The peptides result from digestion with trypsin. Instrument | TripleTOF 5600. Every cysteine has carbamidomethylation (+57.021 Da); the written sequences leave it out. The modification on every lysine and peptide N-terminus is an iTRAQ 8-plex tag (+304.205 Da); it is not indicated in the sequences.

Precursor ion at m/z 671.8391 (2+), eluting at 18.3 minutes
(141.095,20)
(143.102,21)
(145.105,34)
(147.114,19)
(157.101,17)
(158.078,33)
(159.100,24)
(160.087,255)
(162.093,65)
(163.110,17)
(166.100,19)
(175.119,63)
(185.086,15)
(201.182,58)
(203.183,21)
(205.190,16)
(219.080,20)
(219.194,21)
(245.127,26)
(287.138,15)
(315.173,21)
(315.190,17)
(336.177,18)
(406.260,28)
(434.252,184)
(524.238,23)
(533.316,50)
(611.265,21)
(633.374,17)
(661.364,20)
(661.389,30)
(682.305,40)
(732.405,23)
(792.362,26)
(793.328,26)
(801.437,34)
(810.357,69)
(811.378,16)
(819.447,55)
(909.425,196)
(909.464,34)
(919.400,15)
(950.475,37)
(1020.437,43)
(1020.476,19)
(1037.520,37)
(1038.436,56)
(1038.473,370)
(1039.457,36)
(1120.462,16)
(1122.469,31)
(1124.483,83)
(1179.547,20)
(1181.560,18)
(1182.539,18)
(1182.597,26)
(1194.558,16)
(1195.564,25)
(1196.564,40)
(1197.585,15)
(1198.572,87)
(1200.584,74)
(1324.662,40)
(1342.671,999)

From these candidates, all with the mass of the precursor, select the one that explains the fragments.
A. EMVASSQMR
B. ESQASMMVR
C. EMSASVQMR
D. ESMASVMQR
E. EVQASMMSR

E fits best. Matched b and y ions by option: 5 for A, 3 for B, 5 for C, 4 for D and 12 for E.

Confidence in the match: 99%
Labelled peaks: y1 (175.12), y4 (524.24), y5 (611.27), y6 (682.31), y7 (810.36), y8 (909.43), b1 (434.25), b2 (533.32), b3 (661.39), b4 (732.41), b5 (819.45), b6 (950.48), y2-NH3 (245.13), y7-H2O (792.36), y7-NH3 (793.33), b5-H2O (801.44), a1 (406.26), p (1342.67)